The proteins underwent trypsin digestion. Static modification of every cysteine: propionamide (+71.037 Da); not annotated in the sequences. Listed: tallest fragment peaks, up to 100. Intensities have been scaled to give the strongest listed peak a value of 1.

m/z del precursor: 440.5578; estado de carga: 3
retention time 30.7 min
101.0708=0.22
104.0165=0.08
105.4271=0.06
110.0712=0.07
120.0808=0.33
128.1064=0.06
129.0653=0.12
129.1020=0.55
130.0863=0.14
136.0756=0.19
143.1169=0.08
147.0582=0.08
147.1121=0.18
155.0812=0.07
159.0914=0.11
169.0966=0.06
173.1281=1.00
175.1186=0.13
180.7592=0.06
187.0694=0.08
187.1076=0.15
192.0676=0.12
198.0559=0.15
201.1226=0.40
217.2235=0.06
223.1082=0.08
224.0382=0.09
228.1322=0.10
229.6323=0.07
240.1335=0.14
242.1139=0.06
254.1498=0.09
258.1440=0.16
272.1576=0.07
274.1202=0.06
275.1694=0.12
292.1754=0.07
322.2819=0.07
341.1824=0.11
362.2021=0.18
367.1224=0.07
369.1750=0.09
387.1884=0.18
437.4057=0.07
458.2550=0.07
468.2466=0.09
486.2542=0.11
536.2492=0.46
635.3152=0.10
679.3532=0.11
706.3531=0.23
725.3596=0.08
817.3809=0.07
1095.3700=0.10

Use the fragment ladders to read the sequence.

Precursor (3+) at m/z 440.5578: neutral mass 1318.652 Da.

y ions: C-terminus first, starting mass water plus a proton (19.018):
y1 147.1121: +128.0943 = K
y2 275.1694: +128.0573 = Q
y3 362.2021: +87.0327 = S
y4 536.2492: +174.0471 = C(+71.04)
y5 635.3152: +99.0660 = V
y6 706.3531: +71.0379 = A
End of the y ladder to MH+: 613.31 = unidentified residues

b series | from N-terminus | start H+ (1.007):
b2 201.1226: +200.1153 = a gap that may be L/I + S, or T + V (this step gives no order)
b3 272.1576: +71.0350 = A
b4 387.1884: +115.0308 = D
b5 486.2542: +99.0658 = V

From b 486.2542, y 706.3531 and the neutral mass: 128.06 = Q

Together the steps give [200.1153]ADVQAVCSQK, with each open stretch written as its mass.

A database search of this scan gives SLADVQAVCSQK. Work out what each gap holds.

SL accounts for the 200.1153 gap (calc. 200.116).
Calculated mass 1318.655 Da; observed 1318.652 Da.

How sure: 99%
Marked peaks: Q immonium = 101.0708 | y1-H2O = 129.1020 | y1-NH3 = 130.0863 | y1 = 147.1121 | a2 = 173.1281 | internal AD = 187.0694 | b2 = 201.1226 | internal VQ = 228.1322 | b3-H2O = 254.1498 | y2-NH3 = 258.1440 | b3 = 272.1576 | internal VC = 274.1202 | y2 = 275.1694 | y3 = 362.2021 | b4-H2O = 369.1750 | b4 = 387.1884 | b5-H2O = 468.2466 | b5 = 486.2542 | y4 = 536.2492 | y5 = 635.3152 | y6 = 706.3531 | y7-NH3 = 817.3809